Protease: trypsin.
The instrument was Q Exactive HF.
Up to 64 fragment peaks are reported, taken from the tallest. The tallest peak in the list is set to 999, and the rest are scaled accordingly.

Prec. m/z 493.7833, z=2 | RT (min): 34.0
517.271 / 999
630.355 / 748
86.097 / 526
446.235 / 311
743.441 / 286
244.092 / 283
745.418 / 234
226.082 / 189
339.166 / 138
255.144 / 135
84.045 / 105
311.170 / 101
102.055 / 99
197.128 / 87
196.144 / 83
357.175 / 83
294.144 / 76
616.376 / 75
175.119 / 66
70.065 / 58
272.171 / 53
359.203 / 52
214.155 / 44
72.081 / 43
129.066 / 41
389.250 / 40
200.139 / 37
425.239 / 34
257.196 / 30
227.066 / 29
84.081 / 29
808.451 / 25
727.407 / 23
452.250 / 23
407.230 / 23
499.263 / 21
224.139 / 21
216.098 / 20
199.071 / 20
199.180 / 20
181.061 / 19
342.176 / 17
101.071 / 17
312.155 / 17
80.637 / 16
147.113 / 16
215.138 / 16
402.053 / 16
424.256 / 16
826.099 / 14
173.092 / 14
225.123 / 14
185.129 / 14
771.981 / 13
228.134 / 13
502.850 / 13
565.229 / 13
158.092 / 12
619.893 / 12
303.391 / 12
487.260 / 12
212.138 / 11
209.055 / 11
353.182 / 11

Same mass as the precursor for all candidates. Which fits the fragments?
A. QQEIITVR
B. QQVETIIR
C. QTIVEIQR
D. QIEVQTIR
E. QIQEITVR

Best fit: D

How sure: firm
Peak annotations:
imm(V)	72.081
imm(E-H2O)	84.045
imm(L/I)	86.097
a(1)	101.071
imm(E)	102.055
y(1)-NH3	158.092
y(1)	175.119
a(2)	214.155
b(2)-H2O	224.139
b(2)-NH3	225.123
b(3)-H2O	353.182
y(3)	389.250
b(4)-H2O	452.250
y(5)	616.376
y(6)-H2O	727.407
y(6)	745.418
Likely co-fragmented peptide: ENLLASSPR [z=2] - b(2) 244.092, y(2) 272.171, b(3) 357.175, y(3) 359.203, y(4) 446.235, y(5) 517.271, y(6) 630.355, y(7) 743.441